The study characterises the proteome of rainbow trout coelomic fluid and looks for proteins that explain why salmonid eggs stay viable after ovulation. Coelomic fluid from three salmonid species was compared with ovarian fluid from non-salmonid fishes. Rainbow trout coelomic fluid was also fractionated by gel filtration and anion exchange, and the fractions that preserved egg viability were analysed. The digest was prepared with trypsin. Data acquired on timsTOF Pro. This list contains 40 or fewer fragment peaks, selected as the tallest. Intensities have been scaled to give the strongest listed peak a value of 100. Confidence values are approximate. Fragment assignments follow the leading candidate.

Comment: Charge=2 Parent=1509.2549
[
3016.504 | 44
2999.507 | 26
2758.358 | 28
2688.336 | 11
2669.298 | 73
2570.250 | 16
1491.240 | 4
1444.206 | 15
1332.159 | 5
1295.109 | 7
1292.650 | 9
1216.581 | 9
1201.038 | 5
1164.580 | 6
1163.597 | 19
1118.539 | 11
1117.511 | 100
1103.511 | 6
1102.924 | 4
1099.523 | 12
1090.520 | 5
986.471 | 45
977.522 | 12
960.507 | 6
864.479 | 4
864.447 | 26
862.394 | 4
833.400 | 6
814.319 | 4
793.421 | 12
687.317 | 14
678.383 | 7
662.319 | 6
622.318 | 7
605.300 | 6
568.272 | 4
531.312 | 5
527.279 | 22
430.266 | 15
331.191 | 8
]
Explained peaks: 331.19 -> y3 +AQL, 430.27 -> y4 +V, 531.31 -> y5 +T, 678.38 -> y6 +F, 793.42 -> y7 +D, 864.45 -> y8 +A, 977.52 -> y9 +L, 1163.60 -> y11 +GE, 527.28 -> b6, 687.32 -> b7 +C[+57.0215], 986.47 -> b9 +WL, 1117.51 -> b10 +M, 2758.36 -> b26, 960.51 -> y9-NH3, 1099.52 -> b10-H2O, 2570.25 -> b24-H2O, 2669.30 -> b25-H2O
Shortlist:
#1 SAPTVAC[+57.0215]WLMPLQSALQGELADFTVAQL | very likely, 90%
Molecular formula: C135H213N33O41S2
Calculated monoisotopic mass: 3016.5038 Da
Error: -2.8 ppm
Matched intensity: 67%
Backbone bonds with an ion: 13 of 27
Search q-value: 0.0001
Observed mass: 3016.495 Da
Residues whose order the peaks leave open: S1-A6, W8-L9, P11-Q17, G18-E19, Q27-L28